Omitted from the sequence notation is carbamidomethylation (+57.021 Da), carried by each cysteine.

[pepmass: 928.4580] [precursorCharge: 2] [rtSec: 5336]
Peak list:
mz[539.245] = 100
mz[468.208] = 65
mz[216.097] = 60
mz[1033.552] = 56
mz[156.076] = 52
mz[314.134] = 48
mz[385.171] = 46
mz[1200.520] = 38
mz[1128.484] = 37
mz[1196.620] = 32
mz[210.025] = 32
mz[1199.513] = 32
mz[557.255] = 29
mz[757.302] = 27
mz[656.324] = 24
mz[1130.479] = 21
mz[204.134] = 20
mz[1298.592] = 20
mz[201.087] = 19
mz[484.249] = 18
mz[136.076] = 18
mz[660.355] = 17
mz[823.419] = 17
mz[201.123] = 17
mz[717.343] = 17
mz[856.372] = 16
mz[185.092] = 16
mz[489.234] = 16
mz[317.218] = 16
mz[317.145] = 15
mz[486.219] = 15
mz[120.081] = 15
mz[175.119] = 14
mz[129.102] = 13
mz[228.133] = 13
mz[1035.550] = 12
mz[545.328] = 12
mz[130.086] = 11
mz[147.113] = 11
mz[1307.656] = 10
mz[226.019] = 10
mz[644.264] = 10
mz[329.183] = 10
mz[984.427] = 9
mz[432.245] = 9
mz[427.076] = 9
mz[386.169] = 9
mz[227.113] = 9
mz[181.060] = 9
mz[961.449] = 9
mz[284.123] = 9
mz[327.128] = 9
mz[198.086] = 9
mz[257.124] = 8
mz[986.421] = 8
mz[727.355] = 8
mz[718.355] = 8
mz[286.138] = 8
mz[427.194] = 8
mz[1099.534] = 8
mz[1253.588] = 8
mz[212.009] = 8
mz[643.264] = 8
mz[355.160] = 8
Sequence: SQTSQQYPLYDLDLGK [99%]
Theoretical neutral mass: 1854.9000 Da
Intensity explained: 31%
Backbone bonds with an ion: 11 of 15
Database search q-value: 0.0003
Neutral mass: 1854.901 Da
Interpreted peaks: 129.10 = y1-18 | 130.09 = y1-17 | 136.08 = Y immonium | 147.11 = y1 | 198.09 = b2-18 | 204.13 = y2 | 216.10 = b2 | 286.14 = internal DLG | 317.15 = b3 | 317.22 = y3 | 386.17 = b4-18 | 432.25 = y4 | 489.23 = internal PLYD | 545.33 = y5 | 643.26 = b6-17 | 660.36 = y6 | 717.34 = internal PLYDLD | 718.36 = y12-17^2+ | 823.42 = y7 | 1033.55 = y9 | 1196.62 = y10 | 1307.66 = y11-17

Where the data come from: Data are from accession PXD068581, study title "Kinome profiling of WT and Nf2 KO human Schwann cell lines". The sample was sourced from Homo sapiens. Recorded for this sample: strain: hTERT ipn02.3 2lambda Schwann cell line; material: cultured Schwann cells; genotype: NF2 knockout; clone: NF2 knockout clone 3; medium: DMEM with 10% fetal bovine serum; extract: multiplexed kinase inhibitor bead (MIB) enrichment. Enzymatic digestion was performed using trypsin. Acquisition details: instrument Q Exactive HF, fragmentation HCD.